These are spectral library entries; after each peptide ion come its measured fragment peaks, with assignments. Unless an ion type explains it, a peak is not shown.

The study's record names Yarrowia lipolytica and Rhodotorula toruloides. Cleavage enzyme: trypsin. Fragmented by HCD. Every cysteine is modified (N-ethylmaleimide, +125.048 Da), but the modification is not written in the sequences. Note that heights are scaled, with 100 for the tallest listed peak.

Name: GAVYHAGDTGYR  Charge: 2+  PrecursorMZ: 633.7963
110.071 27 immonium H
136.075 13 immonium Y
228.133 25 b3
301.126 25 internal YH
438.700 94 y8++
496.250 52 y4
520.231 39 y9++
528.255 31 b5
569.768 17 y10++
599.298 17 b6
668.300 65 y6
739.334 100 y7
771.342 19 b8
876.397 74 y8
1039.452 50 y9
Probability: 0.99

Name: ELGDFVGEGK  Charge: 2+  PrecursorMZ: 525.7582
120.080 14 immonium F
129.101 6 y1-H2O
147.111 6 y1
173.055 4 internal GD
204.133 29 y2
215.138 58 a2
225.122 25 b2-H2O
243.133 9 b2
318.670 4 y6++
320.123 6 internal GDF
333.176 6 y3
372.188 4 y4-H2O
390.197 90 y4
397.170 46 b4-H2O
461.237 4 y9++
489.265 45 y5
544.239 22 b5-H2O
636.334 45 y6
643.311 5 b6-H2O
751.361 13 y7
790.373 6 y8-H2O
808.382 100 y8
Probability: 0.99